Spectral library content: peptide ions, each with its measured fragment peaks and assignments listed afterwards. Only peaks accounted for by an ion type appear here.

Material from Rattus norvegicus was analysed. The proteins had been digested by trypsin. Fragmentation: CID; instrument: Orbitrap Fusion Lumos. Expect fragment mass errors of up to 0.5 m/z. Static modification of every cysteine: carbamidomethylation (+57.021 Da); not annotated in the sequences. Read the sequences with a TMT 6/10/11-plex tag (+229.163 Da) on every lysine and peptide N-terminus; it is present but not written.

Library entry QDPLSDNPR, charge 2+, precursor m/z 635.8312
798.41: 100 <y7> | 473.22: 89 <b2> | 885.42: 49 <b6> | 386.19: 29 <y3> | 626.77: 18 <prec-H2O²⁺> | 999.57: 9 <b7> | 913.45: 6 <y8> | 369.18: 6 <y3-NH3> | 358.25: 6 <b1> | 895.40: 3 <y8-H2O>
272.21: 3 <y2> | 368.14: 2 <y3-H2O> | 255.06: 2 <y2-NH3> | 330.15: 2 <a1> | 570.38: 2 <b3> | 886.39: 1 <b6 isotope> | 1000.58: 1 <b7 isotope>
Match confidence: 99%

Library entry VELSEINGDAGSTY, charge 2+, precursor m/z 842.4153
833.52: 100 <prec-H2O²⁺> | 1257.68: 63 <b10> | 900.56: 59 <b6> | 784.26: 49 <y8> | 1014.52: 45 <b7> | 1186.63: 36 <b9> | 1401.72: 33 <b12> | 787.31: 31 <b5> | 571.30: 25 <b3> | 1314.70: 22 <b11>
498.29: 20 <y5> | 670.26: 18 <y7> | 897.37: 16 <y9> | 1071.57: 15 <b8> | 1113.51: 12 <y11> | 898.33: 10 <y9 isotope> | 283.18: 9 <y2> | 901.44: 7 <b6 isotope> | 785.43: 6 <y8 isotope>
Match confidence: 99%

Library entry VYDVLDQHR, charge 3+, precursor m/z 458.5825
607.32: 100 <b3> | 555.23: 98 <y4> | 706.35: 92 <b4> | 384.29: 82 <y6²⁺> | 334.75: 41 <y5²⁺> | 668.32: 33 <y5> | 440.25: 32 <y3> | 452.67: 31 <prec-H2O³⁺> | 608.27: 20 <b3 isotope> | 707.33: 19 <b4 isotope>
556.29: 16 <y4 isotope> | 312.19: 12 <y2> | 442.21: 11 <y7²⁺> | 278.19: 10 <y4²⁺> | 934.47: 10 <b6> | 175.12: 10 <y1> | 600.36: 9 <b8²⁺> | 669.28: 9 <y5 isotope> | 819.46: 7 <b5> | 441.27: 6 <y3 isotope>
492.30: 5 <b2> | 329.27: 4 <b1> | 935.50: 4 <b6 isotope> | 1062.53: 3 <b7> | 820.36: 2 <b5 isotope>
Match confidence: 99%

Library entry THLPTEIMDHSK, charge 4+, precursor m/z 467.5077
429.75: 100 <y9³⁺> | 643.82: 46 <y9²⁺> | 581.29: 31 <b3> | 423.78: 30 <y5²⁺> | 634.63: 15 <b9²⁺> | 291.26: 14 <b3²⁺> | 582.25: 9 <b3 isotope> | 595.54: 8 <y8²⁺> | 440.20: 8 <a2> | 450.23: 6 <b2-H2O>
544.93: 6 <y7²⁺> | 480.42: 4 <y6²⁺> | 600.37: 4 <y3> | 300.73: 4 <y3²⁺> | 331.20: 4 <b1> | 454.94: 3 <b6²⁺> | 234.67: 2 <b2²⁺> | 376.23: 2 <y1>
Match confidence: 99%